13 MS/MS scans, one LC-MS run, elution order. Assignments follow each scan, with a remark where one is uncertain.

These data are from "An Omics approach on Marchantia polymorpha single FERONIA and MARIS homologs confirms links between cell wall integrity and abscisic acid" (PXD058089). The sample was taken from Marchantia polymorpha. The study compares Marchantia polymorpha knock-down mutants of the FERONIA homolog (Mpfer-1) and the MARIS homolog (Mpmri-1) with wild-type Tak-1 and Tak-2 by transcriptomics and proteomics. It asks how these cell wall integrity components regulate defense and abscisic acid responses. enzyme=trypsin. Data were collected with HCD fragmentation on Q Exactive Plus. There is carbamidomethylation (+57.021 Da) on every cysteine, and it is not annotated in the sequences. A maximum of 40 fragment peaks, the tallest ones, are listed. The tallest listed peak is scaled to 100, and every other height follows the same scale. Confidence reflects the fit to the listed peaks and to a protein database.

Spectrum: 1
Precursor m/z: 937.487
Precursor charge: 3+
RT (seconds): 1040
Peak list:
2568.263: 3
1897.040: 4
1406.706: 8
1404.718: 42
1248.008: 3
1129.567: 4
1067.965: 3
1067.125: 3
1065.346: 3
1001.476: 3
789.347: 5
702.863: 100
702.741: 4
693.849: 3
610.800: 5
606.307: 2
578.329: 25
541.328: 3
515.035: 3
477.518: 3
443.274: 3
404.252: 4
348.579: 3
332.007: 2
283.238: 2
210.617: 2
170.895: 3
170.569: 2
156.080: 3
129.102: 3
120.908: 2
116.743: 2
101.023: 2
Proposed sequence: no reliable match

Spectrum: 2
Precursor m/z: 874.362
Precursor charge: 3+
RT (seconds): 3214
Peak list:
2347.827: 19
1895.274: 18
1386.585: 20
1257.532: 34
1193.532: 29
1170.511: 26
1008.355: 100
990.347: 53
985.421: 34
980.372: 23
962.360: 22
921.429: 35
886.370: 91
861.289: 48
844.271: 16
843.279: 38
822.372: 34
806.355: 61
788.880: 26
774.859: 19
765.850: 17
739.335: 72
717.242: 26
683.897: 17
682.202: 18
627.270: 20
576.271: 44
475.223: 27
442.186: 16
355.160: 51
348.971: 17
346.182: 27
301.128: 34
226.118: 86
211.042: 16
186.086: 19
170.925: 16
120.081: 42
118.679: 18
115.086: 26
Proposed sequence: YHDDGEGSFPQESGQVM(+15.99)YTENGR selected as M+2
Posterior probability: 99%
Peak identities: {"1008.355": "b9", "886.370": "y7", "226.118": "internal PQ", "739.335": "y6", "806.355": "y14²⁺", "990.347": "b9-H2O", "355.160": "internal PQE", "861.289": "b8", "576.271": "y5", "120.081": "immonium F", "843.279": "b8-H2O", "1257.532": "y11", "822.372": "y7-CH4SO", "985.421": "y8", "301.128": "b2", "475.223": "y4", "346.182": "y3", "717.242": "b6", "1170.511": "y10", "980.372": "a9", "627.270": "internal PQESGQ", "1386.585": "y12", "186.086": "internal GQ"}

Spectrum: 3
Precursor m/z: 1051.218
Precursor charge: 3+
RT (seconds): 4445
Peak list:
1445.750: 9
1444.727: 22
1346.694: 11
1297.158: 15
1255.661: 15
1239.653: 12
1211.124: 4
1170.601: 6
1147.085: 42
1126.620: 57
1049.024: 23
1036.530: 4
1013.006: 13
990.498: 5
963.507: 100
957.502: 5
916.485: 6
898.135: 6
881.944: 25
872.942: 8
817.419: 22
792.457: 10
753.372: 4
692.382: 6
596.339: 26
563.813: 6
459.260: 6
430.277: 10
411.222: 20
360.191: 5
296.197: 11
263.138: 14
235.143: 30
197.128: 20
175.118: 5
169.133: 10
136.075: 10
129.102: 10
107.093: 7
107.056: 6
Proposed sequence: YVPVVDGKPVPEGTEAEKEPLVTNGDALAR selected as M+1
Posterior probability: 99%
Peak identities: {"963.507": "y28³⁺", "1126.620": "y11", "1147.085": "y22²⁺", "235.143": "a2", "596.339": "internal PVVDGK", "1049.024": "y20²⁺", "817.419": "y8", "411.222": "internal PVVD", "197.128": "internal VP", "1255.661": "y12", "1297.158": "y25²⁺", "263.138": "b2", "1013.006": "b19²⁺", "1239.653": "y24²⁺", "296.197": "internal VPV", "1346.694": "y26²⁺", "136.075": "immonium Y", "169.133": "internal VP-CO", "430.277": "y4", "563.813": "y11²⁺", "459.260": "b4", "692.382": "y13²⁺", "916.485": "y9", "360.191": "b3", "175.118": "y1", "1211.124": "y23²⁺"}

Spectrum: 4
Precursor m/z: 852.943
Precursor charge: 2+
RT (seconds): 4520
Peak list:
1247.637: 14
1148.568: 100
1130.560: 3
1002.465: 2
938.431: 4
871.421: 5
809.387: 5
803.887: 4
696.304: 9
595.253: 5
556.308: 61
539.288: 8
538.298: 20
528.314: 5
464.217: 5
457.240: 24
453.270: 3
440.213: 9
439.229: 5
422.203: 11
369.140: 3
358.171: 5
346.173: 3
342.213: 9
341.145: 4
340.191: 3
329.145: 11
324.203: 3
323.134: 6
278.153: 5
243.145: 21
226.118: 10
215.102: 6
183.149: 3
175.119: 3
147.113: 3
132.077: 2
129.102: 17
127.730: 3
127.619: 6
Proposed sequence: VDNKVPIEITMGEMK selected as M+1
Posterior probability: 99%
Peak identities: {"1148.568": "y10", "556.308": "b5", "457.240": "b4", "243.145": "internal NK", "538.298": "b5-H2O", "129.102": "y1-H2O", "1247.637": "y11", "329.145": "b3", "440.213": "b4-NH3", "342.213": "internal NKV", "696.304": "y6", "215.102": "b2", "464.217": "y4", "809.387": "y7", "528.314": "a5", "595.253": "y5", "439.229": "b4-H2O", "278.153": "y2", "358.171": "internal DNK", "938.431": "y8", "453.270": "internal PIEI", "147.113": "y1", "1130.560": "y10-H2O"}

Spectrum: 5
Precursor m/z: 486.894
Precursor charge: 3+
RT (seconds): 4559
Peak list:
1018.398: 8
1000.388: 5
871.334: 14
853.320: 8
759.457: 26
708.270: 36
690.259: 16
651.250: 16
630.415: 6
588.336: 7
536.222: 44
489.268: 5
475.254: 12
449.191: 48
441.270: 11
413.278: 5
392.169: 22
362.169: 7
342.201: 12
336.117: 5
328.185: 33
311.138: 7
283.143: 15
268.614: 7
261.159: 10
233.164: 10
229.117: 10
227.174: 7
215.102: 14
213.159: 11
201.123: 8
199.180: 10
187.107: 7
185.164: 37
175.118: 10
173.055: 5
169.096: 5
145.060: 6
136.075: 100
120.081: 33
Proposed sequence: VDIIFYGDSGGCR
Posterior probability: 99%
Peak identities: {"136.075": "immonium Y", "449.191": "y4", "536.222": "y5", "708.270": "y7", "328.185": "b3", "120.081": "immonium F", "392.169": "y3", "690.259": "y7-H2O", "651.250": "y6", "283.143": "internal FY-CO", "215.102": "b2", "871.334": "y8", "342.201": "internal DII", "441.270": "b4", "229.117": "internal DI", "175.118": "y1", "199.180": "internal II-CO", "233.164": "internal IF-CO", "261.159": "internal IF", "201.123": "internal DI-CO", "1018.398": "y9", "853.320": "y8-H2O", "187.107": "a2", "268.614": "y5²⁺", "588.336": "b5", "311.138": "internal FY", "227.174": "internal II", "145.060": "internal SG", "489.268": "internal DIIF", "1000.388": "y9-H2O", "336.117": "internal YGD", "173.055": "internal GD", "413.278": "a4"}

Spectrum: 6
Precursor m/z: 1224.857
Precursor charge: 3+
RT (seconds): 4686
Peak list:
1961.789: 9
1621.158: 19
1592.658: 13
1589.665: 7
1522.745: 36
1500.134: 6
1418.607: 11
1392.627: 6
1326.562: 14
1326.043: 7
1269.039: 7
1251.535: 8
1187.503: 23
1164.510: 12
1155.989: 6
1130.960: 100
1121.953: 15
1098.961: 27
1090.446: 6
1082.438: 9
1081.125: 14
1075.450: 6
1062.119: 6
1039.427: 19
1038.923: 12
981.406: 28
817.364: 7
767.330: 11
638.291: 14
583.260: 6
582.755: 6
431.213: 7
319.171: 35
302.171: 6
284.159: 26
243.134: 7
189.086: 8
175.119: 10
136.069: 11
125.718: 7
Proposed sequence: TSLEGPSYGQNYLPSN(+0.98)GYNTQM(+15.99)SPYHEGFDSGR selected as M+2
Posterior probability: 90%
Peak identities: {"1130.960": "y20²⁺", "319.171": "y3", "981.406": "y17²⁺", "1098.961": "y20-CH4SO²⁺", "284.159": "b3-H2O", "1187.503": "y21²⁺", "1039.427": "y18²⁺+i", "1121.953": "y20-H2O²⁺", "638.291": "y6", "1038.923": "y18²⁺", "1164.510": "y10", "1418.607": "y25²⁺", "767.330": "y7", "175.119": "y1", "1082.438": "y19²⁺", "1961.789": "y17", "1251.535": "y11", "189.086": "b2", "1326.043": "y23²⁺", "1269.039": "y22²⁺", "431.213": "b4", "817.364": "b8-H2O", "243.134": "internal LE", "583.260": "y10²⁺+i", "1392.627": "b13-H2O", "582.755": "y10²⁺", "1500.134": "y26²⁺", "302.171": "b3"}

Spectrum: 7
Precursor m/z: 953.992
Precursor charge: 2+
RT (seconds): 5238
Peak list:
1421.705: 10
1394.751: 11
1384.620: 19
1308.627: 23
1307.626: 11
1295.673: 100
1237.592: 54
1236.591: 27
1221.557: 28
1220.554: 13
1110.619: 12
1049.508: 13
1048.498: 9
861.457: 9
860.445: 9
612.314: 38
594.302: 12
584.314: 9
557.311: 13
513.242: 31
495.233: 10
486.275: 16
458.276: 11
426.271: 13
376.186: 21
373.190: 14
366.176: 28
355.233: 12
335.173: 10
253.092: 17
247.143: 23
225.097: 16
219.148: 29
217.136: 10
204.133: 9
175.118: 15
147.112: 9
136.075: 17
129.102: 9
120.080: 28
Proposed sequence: IMAGLLAPDQ(+0.98)GEVYIMGK
Posterior probability: 50%
Competing matches: IMAGLLAPDQGEVYIMGK selected as M+1 (40%)
Deamidation and a 13C precursor both add about 1 Da.
Peak identities for the first candidate: {"1237.592": "y11", "513.242": "y9²⁺", "1308.627": "y12", "136.075": "immonium Y", "486.275": "b5", "373.190": "b4", "1220.554": "y11-NH3", "355.233": "internal AGLL", "594.302": "y5-NH3", "458.276": "a5", "1421.705": "y13", "217.136": "a2", "335.173": "y3", "147.112": "y1", "129.102": "y1-H2O", "204.133": "y2"}

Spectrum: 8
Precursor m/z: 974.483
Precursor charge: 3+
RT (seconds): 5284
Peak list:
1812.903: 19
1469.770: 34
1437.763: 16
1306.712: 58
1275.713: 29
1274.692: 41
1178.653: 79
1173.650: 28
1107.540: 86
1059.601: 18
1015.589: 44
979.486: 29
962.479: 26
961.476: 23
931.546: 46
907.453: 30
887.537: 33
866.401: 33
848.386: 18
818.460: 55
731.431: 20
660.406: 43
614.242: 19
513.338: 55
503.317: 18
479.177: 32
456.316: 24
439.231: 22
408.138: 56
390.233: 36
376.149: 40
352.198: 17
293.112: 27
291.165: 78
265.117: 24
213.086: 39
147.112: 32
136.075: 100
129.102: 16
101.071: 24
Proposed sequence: TLHSPENSIQPDYYTNQLSDLLVGSK selected as M+2
Posterior probability: 99%
Peak identities: {"136.075": "immonium Y", "1107.540": "b10", "291.165": "y3", "818.460": "y8", "931.546": "y9", "1274.692": "y12", "376.149": "internal PDY", "213.086": "internal PD", "390.233": "y4", "866.401": "b8", "147.112": "y1", "979.486": "b9", "1173.650": "y11", "962.479": "y17-NH3²⁺", "265.117": "internal YT", "101.071": "immonium Q", "961.476": "b9-H2O", "439.231": "b4", "731.431": "y7", "1812.903": "y16", "503.317": "y5", "848.386": "b8-H2O", "1059.601": "y10", "352.198": "b3", "129.102": "y1-H2O", "1437.763": "y13"}

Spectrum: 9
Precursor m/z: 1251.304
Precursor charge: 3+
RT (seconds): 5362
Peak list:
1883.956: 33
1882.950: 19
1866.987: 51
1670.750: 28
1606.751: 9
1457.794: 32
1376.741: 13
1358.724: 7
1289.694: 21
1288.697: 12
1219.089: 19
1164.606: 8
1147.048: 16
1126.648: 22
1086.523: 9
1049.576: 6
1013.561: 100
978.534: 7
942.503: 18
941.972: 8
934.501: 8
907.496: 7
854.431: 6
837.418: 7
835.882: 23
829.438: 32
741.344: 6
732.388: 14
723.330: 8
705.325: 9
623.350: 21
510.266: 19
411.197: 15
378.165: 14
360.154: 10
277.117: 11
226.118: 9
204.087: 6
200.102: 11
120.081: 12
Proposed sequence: KVTSEQGVPATFLVPQGQVIPFGAM(+15.99)DDSIESSGLTK selected as M+2
Posterior probability: 60%
Competing matches: something unlisted (40%)
Peak identities: {"829.438": "b8", "1457.794": "b14", "1670.750": "y16", "835.882": "y16²⁺", "623.350": "internal PQGQVI", "510.266": "internal PQGQV", "1147.048": "y22²⁺", "411.197": "internal PQGQ", "120.081": "immonium F", "1606.751": "y16-CH4SO", "934.501": "b18²⁺", "1358.724": "b13"}

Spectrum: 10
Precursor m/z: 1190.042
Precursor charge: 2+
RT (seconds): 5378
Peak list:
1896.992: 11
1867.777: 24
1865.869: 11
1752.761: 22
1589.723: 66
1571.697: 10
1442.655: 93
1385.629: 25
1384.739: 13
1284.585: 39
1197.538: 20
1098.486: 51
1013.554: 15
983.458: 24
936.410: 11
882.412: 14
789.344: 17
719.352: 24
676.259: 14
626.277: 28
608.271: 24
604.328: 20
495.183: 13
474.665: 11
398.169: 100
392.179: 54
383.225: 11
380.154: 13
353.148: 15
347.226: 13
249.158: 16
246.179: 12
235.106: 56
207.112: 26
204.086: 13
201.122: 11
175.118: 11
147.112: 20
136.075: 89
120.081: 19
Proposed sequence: SFYIDYFGTSVDTYDQESLK selected as M+1
Posterior probability: 98%
Peak identities: {"398.169": "b3", "1442.655": "y13", "136.075": "immonium Y", "1589.723": "y14", "235.106": "b2", "392.179": "internal YID", "1098.486": "y9", "1284.585": "y11", "626.277": "b5", "207.112": "a2", "1385.629": "y12", "983.458": "y8", "719.352": "y6", "608.271": "b5-H2O", "604.328": "y5", "147.112": "y1", "120.081": "immonium F", "789.344": "b6", "882.412": "y7", "347.226": "y3", "380.154": "b3-H2O", "936.410": "b7", "201.122": "internal SL", "1571.697": "y14-H2O"}

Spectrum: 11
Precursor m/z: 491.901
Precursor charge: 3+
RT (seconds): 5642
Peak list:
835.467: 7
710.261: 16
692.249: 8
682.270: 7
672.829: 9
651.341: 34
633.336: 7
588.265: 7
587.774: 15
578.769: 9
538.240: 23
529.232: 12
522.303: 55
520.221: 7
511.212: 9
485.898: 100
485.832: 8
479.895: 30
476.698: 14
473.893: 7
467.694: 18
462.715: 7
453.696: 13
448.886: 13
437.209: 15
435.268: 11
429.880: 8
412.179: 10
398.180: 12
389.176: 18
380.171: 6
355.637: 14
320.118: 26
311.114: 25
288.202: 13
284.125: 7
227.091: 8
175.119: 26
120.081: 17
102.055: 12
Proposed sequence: EGLVSDAIESFIR, carrying a calcium ion in place of two protons (+37.947 Da) at an undetermined site
Posterior probability: 90%
Peak identities: {"485.898": "prec-H2O³⁺", "522.303": "y4", "651.341": "y5", "175.119": "y1", "538.240": "y9²⁺", "120.081": "immonium F", "710.261": "b7", "587.774": "y10²⁺", "448.886": "y12³⁺", "288.202": "y2", "529.232": "y9-H2O²⁺", "102.055": "a1", "435.268": "y3", "578.769": "y10-H2O²⁺", "672.829": "y12²⁺", "429.880": "y11³⁺", "692.249": "b7-H2O", "682.270": "a7", "835.467": "y7", "633.336": "y5-H2O"}

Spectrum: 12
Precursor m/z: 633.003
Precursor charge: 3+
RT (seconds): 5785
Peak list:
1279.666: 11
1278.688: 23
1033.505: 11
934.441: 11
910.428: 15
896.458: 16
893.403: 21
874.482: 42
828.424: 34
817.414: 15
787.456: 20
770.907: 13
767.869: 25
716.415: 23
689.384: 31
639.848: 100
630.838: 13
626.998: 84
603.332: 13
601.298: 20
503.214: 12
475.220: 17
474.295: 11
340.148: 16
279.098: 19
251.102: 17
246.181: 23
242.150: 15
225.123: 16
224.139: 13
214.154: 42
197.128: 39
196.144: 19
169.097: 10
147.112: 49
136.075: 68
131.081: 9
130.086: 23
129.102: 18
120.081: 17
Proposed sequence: unidentified

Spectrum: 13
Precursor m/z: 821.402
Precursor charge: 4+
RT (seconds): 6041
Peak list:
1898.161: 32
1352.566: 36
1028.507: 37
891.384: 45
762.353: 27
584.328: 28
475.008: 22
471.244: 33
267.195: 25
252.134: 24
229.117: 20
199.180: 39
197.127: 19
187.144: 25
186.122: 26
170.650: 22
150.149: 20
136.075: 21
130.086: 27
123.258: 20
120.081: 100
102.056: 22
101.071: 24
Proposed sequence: LIEDILSEDVLAQETLFGFEQEYTM(+15.99)FGK selected as M+1
Posterior probability: 60%
Competing matches: something unlisted (40%)
Peak identities: {"120.081": "immonium F", "891.384": "y7", "199.180": "a2", "1028.507": "b9", "1352.566": "y11", "471.244": "b4", "584.328": "b5", "130.086": "y1-NH3", "762.353": "y6", "186.122": "y2-H2O", "101.071": "immonium Q", "102.056": "immonium E", "136.075": "immonium Y", "229.117": "internal DI"}